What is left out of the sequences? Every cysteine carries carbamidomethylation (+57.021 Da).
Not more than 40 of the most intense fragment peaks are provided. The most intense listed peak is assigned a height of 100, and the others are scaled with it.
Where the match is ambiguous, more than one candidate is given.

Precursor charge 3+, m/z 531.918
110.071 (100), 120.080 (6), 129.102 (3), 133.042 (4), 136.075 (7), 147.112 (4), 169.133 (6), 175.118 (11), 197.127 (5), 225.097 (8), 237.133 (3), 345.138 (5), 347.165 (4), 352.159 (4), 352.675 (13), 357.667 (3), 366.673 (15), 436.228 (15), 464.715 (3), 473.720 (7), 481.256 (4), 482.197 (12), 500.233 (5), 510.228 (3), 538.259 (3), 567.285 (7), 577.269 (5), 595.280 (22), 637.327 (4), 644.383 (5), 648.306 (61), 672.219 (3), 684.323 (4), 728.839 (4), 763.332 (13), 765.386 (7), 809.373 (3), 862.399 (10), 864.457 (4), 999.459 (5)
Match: HSEQIHVDPDNFR [99%]
Elemental formula: C68H100N22O23 | Theoretical neutral mass: 1592.7332 Da | Matched intensity: 79% | Measured neutral mass: 1592.732 Da | Order not fixed by the main ion series: E3-Q4, P9-D10, N11-F12
Ion assignments:
110.071 100 imm H
120.080 6 imm F
129.102 3 ?
133.042 4 ?
136.075 7 ?
147.112 4 ?
169.133 6 ?
175.118 11 y1
197.127 5 ?
225.097 8 b2
237.133 3 internal HV
345.138 5 internal SEQ
347.165 4 ?
352.159 4 internal HVD
352.675 13 ?
357.667 3 b6-H2O++
366.673 15 b6++
436.228 15 y3
464.715 3 b8-H2O++
473.720 7 b8++
481.256 4 ?
482.197 12 b4
500.233 5 y8++
510.228 3 ?
538.259 3 ?
567.285 7 a5
577.269 5 b5-H2O
595.280 22 b5
637.327 4 ?
644.383 5 ?
648.306 61 y5
672.219 3 ?
684.323 4 ?
728.839 4 y12++
763.332 13 y6
765.386 7 ?
809.373 3 ?
862.399 10 y7
864.457 4 ?
999.459 5 y8
Probable co-eluting peptide: VPVQVAYER (2+, m/z 530.79): b2 197.13, y4 538.26, y5 637.33, y6 765.39, y7 864.46

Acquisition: The sample originates from Sparus aurata. Experimental condition: material: skin mucus; treatment: hypoxia. The enzyme used for digestion was trypsin. The mass spectrometer was Q Exactive.